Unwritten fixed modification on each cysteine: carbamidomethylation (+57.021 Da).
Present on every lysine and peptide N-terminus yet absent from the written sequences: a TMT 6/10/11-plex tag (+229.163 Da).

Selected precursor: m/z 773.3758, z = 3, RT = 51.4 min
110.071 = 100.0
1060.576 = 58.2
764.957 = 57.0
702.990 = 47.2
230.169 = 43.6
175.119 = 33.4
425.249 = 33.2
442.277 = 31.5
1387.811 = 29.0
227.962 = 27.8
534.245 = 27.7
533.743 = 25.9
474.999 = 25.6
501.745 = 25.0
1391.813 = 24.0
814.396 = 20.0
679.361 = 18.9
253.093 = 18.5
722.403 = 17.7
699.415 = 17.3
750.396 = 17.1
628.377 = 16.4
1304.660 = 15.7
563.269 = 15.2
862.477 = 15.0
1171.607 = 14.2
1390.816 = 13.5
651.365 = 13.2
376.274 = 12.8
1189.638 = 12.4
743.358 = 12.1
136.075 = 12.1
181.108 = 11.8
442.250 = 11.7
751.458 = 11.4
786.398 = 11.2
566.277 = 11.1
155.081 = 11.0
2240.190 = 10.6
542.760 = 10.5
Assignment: M[+15.9949]EGPM[+15.9949]AHDQPTYASVPGIR (confidence 90%)
Modifications: oxidation on M1 and oxidation on M5 | Molecular formula: C96[13C]4H157N26[15N]O32S2 | Calculated mass: 2317.1034 Da | Mass error: +0.9 ppm | Share of listed intensity explained: 46% | Measured neutral mass: 2317.106 Da | Residues whose order the peaks leave open: M1-G3, P4-Q9, P10-T11, S14-V15, P16-I18
Peak assignments:
110.071 = 100.0 = H immonium
1060.576 = 58.2 = y10
764.957 = 57.0 = none
702.990 = 47.2 = none
230.169 = 43.6 = whole tag
175.119 = 33.4 = y1
425.249 = 33.2 = y4-NH3
442.277 = 31.5 = y4
1387.811 = 29.0 = none
227.962 = 27.8 = none
534.245 = 27.7 = none
533.743 = 25.9 = none
474.999 = 25.6 = none
501.745 = 25.0 = none
1391.813 = 24.0 = none
814.396 = 20.0 = b6-CH4SO
679.361 = 18.9 = none
253.093 = 18.5 = none
722.403 = 17.7 = none
699.415 = 17.3 = y7
750.396 = 17.1 = none
628.377 = 16.4 = y6
1304.660 = 15.7 = none
563.269 = 15.2 = b3
862.477 = 15.0 = y8
1171.607 = 14.2 = y11-NH3
1390.816 = 13.5 = none
651.365 = 13.2 = none
376.274 = 12.8 = none
1189.638 = 12.4 = none
743.358 = 12.1 = b5-CH4SO
136.075 = 12.1 = Y immonium
181.108 = 11.8 = none
442.250 = 11.7 = b2-CH4SO
751.458 = 11.4 = none
786.398 = 11.2 = none
566.277 = 11.1 = none
155.081 = 11.0 = none
2240.190 = 10.6 = none
542.760 = 10.5 = none

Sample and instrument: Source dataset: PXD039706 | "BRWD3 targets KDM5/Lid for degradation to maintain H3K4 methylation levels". Taxon: Drosophila melanogaster. The sample: material: embryos; time: 18-24 h after egg laying; extract: anti-HA immunoprecipitation; mixed conditions: BRWD3-HA IP and Oregon-R control IP, 3 replicates each. The enzyme used for digestion was trypsin. MS instrument: Orbitrap Fusion | fragmentation: HCD.